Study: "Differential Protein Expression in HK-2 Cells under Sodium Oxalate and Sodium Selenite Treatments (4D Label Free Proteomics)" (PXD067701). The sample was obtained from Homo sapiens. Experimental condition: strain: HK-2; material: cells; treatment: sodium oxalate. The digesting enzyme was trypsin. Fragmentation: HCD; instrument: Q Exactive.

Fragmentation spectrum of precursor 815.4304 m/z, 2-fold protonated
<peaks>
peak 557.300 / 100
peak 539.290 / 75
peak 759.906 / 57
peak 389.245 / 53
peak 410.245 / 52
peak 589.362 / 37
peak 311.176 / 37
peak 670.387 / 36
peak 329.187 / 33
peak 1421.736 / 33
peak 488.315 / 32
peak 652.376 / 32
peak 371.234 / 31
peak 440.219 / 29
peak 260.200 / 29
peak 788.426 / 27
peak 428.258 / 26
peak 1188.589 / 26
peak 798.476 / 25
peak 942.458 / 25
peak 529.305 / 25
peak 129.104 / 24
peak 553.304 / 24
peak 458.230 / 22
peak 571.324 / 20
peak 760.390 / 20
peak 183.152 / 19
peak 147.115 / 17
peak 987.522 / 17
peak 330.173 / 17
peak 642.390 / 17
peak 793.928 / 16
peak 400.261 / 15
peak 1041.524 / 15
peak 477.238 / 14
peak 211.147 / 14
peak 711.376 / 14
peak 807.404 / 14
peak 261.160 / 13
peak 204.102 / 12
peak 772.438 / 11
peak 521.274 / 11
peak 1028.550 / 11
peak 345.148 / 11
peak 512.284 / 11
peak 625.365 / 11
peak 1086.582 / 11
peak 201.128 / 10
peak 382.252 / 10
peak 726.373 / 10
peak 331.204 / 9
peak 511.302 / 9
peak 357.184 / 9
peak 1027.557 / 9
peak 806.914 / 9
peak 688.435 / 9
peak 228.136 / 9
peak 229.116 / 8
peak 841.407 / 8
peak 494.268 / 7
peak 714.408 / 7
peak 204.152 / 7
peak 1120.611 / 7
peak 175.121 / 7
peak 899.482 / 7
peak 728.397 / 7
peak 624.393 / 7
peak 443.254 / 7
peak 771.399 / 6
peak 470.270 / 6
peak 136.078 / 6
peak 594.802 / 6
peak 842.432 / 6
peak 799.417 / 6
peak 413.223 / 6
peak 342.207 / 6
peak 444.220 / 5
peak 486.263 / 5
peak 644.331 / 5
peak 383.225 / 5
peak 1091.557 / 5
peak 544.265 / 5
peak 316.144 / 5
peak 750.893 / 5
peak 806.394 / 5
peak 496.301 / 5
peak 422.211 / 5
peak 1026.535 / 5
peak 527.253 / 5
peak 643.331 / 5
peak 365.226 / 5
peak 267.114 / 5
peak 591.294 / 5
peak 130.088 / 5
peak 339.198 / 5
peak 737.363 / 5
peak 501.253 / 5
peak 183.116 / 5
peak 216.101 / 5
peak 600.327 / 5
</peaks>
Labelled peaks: [(147.115, "y1"), (261.160, "y2"), (477.238, "y4"), (788.426, "y7"), (987.522, "y9"), (494.268, "y9^2"), (1086.582, "y10"), (544.265, "b5"), (643.331, "b6"), (842.432, "b8"), (129.104, "y1-18"), (130.088, "y1-17"), (771.399, "y7-17"), (806.914, "precursor-17^2")]
Putative peptide: MPSGK[+43.0058]VAQPTITDNK 35% or [+43.0058]-MPSGKVAQPTITDNK 5% or none of these 60%